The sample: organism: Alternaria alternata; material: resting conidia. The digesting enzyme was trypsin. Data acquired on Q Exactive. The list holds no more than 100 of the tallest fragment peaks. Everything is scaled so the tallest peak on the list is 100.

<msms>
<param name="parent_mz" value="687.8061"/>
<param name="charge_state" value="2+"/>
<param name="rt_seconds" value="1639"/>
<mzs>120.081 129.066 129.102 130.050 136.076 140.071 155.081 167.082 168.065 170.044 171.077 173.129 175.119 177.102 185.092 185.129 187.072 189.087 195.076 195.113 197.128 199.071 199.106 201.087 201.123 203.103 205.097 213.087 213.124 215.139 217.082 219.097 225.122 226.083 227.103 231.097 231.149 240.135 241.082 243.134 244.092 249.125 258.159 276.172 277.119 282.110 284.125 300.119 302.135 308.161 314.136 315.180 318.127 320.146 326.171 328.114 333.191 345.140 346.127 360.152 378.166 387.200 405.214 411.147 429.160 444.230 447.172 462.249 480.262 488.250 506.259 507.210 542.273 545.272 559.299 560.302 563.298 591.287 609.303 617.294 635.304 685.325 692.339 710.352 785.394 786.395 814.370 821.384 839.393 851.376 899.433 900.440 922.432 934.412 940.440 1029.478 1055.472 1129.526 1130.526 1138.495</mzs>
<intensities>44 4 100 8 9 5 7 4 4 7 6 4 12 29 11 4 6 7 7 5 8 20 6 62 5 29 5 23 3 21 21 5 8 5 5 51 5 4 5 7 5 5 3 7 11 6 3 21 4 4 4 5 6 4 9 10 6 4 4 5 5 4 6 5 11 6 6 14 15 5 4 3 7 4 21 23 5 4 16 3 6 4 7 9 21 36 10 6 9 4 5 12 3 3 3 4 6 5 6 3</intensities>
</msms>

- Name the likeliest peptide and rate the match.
  GFKFETETDTEA (0.99)

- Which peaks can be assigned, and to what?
  120.081 immonium F
177.102 a2
201.087 y2-H2O
205.097 b2
219.097 y2
300.119 internal TDT-H2O
302.135 y3-H2O
315.180 b3-H2O
318.127 internal TDT
320.146 y3
328.114 internal ETD-H2O
333.191 b3
346.127 internal ETD
360.152 internal FET-H2O
378.166 internal FET
387.200 internal KFE-H2O
405.214 internal KFE
447.172 internal TETD
462.249 b4-H2O
480.262 b4
506.259 internal KFET
507.210 internal FETE
591.287 b5-H2O
609.303 b5
692.339 b6-H2O
710.352 b6
821.384 b7-H2O
839.393 b7
922.432 b8-H2O
940.440 b8
1055.472 b9
1138.495 b10-H2O

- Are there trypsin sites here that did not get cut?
  1, located after K3.

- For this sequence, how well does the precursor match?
  Calculated m/z 687.8066 implies an error of -0.8 ppm.

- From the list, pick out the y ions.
  y2 and y3.

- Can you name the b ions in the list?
  b2, b3, b4, b5, b6, b7, b8 and b9.